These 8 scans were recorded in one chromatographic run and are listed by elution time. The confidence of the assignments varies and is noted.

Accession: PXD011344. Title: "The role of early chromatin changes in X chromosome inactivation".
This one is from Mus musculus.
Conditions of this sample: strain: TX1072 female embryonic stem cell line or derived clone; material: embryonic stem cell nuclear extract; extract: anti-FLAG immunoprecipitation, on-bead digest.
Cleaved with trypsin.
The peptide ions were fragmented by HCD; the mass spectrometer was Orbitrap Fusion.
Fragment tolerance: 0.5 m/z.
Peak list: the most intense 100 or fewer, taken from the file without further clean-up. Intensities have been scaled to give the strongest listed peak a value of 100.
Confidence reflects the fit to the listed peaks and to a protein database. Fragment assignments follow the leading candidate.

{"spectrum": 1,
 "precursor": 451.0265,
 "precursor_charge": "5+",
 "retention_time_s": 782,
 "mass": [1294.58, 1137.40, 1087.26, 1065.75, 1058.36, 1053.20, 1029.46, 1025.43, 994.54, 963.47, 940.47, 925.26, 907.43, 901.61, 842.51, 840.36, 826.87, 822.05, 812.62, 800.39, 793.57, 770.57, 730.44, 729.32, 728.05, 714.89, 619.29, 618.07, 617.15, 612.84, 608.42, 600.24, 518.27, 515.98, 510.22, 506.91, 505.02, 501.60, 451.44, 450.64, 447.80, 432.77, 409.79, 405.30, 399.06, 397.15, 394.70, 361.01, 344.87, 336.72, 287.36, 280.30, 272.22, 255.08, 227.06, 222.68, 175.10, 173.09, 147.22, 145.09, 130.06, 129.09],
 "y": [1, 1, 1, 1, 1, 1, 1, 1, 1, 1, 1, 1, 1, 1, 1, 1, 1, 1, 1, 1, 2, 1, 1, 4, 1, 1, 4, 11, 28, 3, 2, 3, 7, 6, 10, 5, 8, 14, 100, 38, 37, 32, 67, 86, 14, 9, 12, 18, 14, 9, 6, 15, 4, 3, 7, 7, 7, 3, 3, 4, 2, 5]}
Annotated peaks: no assignments
Best candidate: unassigned
Neutral mass: 2250.096 Da

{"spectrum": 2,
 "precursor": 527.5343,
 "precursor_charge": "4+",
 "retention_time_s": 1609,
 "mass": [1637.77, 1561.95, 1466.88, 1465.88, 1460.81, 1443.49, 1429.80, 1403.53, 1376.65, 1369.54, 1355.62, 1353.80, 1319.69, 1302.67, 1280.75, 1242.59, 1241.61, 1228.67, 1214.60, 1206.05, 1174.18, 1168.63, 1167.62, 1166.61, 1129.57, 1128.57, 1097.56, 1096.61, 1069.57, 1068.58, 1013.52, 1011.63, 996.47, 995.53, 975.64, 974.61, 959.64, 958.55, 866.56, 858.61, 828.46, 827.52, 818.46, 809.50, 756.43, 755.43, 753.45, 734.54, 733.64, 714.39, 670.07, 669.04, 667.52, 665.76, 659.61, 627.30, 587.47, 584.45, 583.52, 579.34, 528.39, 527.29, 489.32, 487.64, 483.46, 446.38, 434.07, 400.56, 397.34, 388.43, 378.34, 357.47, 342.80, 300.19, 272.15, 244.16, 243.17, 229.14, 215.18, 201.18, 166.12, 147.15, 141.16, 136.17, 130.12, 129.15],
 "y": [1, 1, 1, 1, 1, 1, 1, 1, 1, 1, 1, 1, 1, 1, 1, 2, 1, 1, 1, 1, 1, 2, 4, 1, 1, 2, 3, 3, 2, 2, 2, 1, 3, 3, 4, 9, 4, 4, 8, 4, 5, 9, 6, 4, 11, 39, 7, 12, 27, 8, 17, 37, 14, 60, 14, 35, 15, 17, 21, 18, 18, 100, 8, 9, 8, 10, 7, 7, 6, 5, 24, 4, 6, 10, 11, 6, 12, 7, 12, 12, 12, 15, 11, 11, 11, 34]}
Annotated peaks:
- 147.15: y1 +K
- 397.34: y3 +SY
- 753.45: y6 +KNN
- 866.56: y7 +L
- 434.07: y7 2+
- 995.53: y8 +E
- 1096.61: y9 +T
- 1167.62: y10 +A
- 1280.75: y11 +I
- 627.30: y17 3+
- 665.76: y18 3+ +D
- 229.14: b2 +LD
- 827.52: b8
- 1011.63: b10 +IA
- 1241.61: b12 +TE
- 129.15: y1-H2O
- 809.50: b8-H2O
- 669.04: b13-H2O 2+
- 201.18: a2
- 136.17: imm Y
- 828.46: b8 iso1
- 1168.63: y10 iso1
Best candidate: LDSQRGAVIATELKNNSYK 0.98
Share of listed intensity explained: 33%
Protein match: Eukaryotic translation initiation factor 3 subunit D (Eif3d, O70194)
Organism: Mus musculus
Neutral mass: 2106.108 Da

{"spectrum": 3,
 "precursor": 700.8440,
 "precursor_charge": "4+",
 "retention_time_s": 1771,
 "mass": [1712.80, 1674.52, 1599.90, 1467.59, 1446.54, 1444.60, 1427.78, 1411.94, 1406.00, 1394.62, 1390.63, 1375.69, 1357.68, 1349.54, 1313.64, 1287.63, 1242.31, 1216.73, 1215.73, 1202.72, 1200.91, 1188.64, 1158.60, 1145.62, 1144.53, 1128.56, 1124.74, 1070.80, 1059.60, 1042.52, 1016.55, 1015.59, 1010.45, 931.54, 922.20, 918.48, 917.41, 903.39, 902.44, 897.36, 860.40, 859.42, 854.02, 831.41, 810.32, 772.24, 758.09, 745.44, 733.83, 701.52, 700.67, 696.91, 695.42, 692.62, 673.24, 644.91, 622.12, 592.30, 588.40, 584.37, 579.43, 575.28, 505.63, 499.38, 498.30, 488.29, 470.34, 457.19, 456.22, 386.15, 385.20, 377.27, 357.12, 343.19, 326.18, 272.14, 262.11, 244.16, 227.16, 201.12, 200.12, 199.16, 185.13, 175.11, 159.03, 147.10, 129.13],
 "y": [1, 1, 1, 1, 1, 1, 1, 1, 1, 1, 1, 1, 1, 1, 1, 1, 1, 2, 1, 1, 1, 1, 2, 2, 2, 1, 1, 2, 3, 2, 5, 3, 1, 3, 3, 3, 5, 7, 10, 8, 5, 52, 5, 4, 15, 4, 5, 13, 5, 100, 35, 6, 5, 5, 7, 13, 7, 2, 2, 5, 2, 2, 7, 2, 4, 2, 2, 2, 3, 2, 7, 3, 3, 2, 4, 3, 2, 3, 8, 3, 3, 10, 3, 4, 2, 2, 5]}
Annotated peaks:
- 147.10: y1 +K
- 1016.55: y8
- 1287.63: y11 +VGD
- 810.32: y14 2+ +CVE
- 859.42: y15 2+ +V
- 1145.62: y20 2+
- 854.02: y23 3+ +VGL
- 772.24: b7
- 692.62: b13 2+
- 129.13: y1-H2O
Best candidate: QLVGLNM[+15.9949]DPVVCVEVGDDKKYTSM[+15.9949]K 0.80
Neutral mass: 2799.347 Da

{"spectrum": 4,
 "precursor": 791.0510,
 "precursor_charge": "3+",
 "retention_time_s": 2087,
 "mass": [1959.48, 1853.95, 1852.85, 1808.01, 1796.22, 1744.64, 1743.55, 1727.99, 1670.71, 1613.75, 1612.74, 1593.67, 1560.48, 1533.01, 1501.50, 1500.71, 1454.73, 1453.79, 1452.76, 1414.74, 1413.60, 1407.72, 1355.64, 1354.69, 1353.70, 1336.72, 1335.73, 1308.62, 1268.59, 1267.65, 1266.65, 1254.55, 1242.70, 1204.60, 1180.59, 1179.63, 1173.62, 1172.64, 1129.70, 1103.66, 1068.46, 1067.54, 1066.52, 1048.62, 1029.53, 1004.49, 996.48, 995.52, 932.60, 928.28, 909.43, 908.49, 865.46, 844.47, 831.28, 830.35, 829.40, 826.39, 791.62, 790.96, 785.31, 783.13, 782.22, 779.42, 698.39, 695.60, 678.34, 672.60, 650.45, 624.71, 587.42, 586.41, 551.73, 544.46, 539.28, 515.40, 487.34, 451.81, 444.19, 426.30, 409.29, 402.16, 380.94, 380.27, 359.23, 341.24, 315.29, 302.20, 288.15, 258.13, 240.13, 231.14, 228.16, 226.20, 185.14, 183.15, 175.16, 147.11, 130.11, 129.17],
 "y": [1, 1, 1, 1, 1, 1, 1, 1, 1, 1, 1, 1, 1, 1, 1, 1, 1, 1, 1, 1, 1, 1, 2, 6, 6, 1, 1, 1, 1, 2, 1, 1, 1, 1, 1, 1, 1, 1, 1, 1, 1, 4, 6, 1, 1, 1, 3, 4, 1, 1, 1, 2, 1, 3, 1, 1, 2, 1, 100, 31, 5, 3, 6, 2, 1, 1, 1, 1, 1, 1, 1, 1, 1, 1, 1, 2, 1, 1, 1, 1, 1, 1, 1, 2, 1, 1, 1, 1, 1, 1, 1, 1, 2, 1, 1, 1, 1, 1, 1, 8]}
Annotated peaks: no assignments
Best candidate: unknown
Neutral mass: 2370.131 Da

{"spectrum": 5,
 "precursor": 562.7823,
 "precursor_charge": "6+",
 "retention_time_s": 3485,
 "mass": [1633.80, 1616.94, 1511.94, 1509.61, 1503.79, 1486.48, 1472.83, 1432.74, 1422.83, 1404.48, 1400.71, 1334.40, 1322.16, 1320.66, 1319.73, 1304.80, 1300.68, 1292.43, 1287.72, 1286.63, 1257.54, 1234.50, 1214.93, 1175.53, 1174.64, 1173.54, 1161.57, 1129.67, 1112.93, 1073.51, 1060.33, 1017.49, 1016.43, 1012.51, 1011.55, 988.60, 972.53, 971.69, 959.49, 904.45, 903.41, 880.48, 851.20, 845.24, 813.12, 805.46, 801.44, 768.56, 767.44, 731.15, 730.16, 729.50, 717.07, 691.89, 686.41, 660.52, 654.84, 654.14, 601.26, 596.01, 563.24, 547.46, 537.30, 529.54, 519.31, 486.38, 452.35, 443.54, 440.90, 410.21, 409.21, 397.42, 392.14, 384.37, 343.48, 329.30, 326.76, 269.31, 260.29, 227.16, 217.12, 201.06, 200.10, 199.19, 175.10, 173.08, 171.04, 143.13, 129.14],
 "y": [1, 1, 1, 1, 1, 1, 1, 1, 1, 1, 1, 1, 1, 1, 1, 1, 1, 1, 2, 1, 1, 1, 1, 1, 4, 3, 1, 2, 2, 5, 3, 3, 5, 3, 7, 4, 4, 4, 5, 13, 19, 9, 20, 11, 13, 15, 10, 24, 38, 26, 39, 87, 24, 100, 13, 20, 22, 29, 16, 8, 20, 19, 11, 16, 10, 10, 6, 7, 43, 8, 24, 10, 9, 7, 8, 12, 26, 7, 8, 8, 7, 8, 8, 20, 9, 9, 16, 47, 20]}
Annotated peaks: no assignments
Best candidate: no peptide assigned
Neutral mass: 3370.650 Da

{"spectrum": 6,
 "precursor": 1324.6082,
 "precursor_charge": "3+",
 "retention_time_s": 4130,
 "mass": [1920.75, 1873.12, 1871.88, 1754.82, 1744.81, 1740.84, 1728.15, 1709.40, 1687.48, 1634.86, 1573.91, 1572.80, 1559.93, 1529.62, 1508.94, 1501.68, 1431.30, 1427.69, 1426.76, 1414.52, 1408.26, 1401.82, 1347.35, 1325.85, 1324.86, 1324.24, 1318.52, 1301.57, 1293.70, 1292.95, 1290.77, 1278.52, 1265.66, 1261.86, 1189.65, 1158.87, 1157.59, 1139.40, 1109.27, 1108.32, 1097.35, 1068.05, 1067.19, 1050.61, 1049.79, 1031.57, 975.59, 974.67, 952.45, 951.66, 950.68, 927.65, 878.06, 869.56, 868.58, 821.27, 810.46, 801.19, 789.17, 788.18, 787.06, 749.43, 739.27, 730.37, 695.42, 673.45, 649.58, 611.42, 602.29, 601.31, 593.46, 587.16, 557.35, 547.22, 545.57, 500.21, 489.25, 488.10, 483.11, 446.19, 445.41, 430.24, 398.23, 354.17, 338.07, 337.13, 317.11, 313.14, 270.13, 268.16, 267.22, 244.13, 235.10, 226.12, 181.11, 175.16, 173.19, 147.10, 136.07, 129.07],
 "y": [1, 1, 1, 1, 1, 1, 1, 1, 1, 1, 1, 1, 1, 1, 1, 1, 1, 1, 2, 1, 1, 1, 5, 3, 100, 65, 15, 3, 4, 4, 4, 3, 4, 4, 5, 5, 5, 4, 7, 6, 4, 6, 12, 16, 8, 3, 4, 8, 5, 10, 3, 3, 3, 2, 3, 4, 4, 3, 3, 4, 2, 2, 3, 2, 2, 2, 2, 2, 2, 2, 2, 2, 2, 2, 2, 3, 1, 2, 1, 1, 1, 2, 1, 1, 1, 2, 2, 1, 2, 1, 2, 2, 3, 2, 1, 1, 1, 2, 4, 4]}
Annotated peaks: no assignments
Best candidate: none found
Neutral mass: 3970.803 Da

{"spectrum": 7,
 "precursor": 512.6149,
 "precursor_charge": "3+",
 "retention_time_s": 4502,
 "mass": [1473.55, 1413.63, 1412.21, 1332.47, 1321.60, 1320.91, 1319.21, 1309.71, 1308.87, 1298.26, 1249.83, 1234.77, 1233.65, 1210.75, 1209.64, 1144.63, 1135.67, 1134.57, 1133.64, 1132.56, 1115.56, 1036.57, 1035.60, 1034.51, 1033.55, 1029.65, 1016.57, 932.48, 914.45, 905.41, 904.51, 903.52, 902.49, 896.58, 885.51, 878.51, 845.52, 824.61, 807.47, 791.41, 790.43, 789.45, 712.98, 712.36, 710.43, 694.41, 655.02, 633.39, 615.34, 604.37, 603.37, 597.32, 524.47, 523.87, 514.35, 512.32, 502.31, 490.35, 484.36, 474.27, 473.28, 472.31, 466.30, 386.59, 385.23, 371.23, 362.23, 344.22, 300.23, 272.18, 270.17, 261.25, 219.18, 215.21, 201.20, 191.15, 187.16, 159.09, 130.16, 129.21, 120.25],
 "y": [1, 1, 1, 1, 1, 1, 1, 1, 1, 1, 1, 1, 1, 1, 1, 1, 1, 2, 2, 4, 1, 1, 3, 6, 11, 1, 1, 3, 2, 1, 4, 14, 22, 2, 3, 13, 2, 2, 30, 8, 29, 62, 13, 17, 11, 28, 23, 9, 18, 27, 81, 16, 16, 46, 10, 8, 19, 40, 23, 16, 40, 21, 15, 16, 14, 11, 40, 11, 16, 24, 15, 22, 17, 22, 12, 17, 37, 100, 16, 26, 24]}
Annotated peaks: no assignments
Best candidate: none found
Neutral mass: 1534.823 Da

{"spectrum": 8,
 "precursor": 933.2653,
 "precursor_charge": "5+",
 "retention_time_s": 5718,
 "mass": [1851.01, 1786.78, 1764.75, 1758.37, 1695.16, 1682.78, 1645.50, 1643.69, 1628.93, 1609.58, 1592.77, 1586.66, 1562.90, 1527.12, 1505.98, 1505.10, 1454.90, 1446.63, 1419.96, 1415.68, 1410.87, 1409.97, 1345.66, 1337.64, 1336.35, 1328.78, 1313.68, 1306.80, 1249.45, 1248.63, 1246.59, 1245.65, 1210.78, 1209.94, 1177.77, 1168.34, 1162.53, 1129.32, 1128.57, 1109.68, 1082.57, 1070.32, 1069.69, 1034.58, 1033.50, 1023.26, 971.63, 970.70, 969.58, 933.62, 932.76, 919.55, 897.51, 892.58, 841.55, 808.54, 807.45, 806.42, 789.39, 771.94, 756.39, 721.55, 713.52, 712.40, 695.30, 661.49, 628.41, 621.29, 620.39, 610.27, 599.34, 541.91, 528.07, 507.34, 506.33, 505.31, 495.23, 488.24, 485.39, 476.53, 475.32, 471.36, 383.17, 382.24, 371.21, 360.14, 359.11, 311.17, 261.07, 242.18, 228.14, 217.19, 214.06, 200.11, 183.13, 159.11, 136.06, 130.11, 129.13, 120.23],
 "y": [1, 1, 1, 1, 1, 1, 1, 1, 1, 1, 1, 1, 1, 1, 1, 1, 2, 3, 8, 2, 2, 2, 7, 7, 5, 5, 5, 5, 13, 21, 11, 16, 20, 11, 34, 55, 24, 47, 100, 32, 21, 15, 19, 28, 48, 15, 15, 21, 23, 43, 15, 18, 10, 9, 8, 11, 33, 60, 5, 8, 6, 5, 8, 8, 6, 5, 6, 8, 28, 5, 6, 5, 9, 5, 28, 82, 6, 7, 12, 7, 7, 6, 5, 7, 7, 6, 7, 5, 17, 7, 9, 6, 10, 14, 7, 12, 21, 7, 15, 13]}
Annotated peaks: no assignments
Best candidate: no reliable match
Neutral mass: 4661.290 Da